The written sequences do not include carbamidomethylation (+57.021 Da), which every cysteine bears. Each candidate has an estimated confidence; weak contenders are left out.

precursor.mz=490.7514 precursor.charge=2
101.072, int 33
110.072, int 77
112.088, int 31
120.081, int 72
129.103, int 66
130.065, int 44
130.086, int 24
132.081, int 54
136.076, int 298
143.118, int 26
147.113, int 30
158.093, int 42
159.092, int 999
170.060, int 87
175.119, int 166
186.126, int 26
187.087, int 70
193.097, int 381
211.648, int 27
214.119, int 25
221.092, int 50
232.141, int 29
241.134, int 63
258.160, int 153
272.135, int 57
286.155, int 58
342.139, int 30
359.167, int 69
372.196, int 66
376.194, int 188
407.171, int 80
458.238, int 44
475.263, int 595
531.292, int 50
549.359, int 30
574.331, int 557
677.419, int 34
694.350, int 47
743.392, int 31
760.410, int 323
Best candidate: GYWVVSNR
Posterior probability: 99%
Elemental formula: C45H65N13O12
Monoisotopic mass: 979.4876 Da
Precursor error: +0.7 ppm
Protein's organism: Homo sapiens
Measured neutral mass: 979.488 Da
Residues the ladder does not order: G1-Y2, S6-N7
Peak annotations:
101.072, int 33 = n/a
110.072, int 77 = n/a
112.088, int 31 = imm. R-17
120.081, int 72 = n/a
129.103, int 66 = n/a
130.065, int 44 = n/a
130.086, int 24 = n/a
132.081, int 54 = n/a
136.076, int 298 = imm. Y
143.118, int 26 = n/a
147.113, int 30 = n/a
158.093, int 42 = y1-17
159.092, int 999 = imm. W
170.060, int 87 = n/a
175.119, int 166 = y1
186.126, int 26 = n/a
187.087, int 70 = n/a
193.097, int 381 = a2
211.648, int 27 = n/a
214.119, int 25 = n/a
221.092, int 50 = b2
232.141, int 29 = n/a
241.134, int 63 = n/a
258.160, int 153 = internal-WV-28
272.135, int 57 = y2-17
286.155, int 58 = internal-WV
342.139, int 30 = n/a
359.167, int 69 = y3-17
372.196, int 66 = y6-17(2+)
376.194, int 188 = y3
407.171, int 80 = b3
458.238, int 44 = y4-17
475.263, int 595 = y4
531.292, int 50 = n/a
549.359, int 30 = n/a
574.331, int 557 = y5
677.419, int 34 = n/a
694.350, int 47 = n/a
743.392, int 31 = n/a
760.410, int 323 = y6

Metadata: Biological source: Homo sapiens. Ion dissociation was performed by HCD.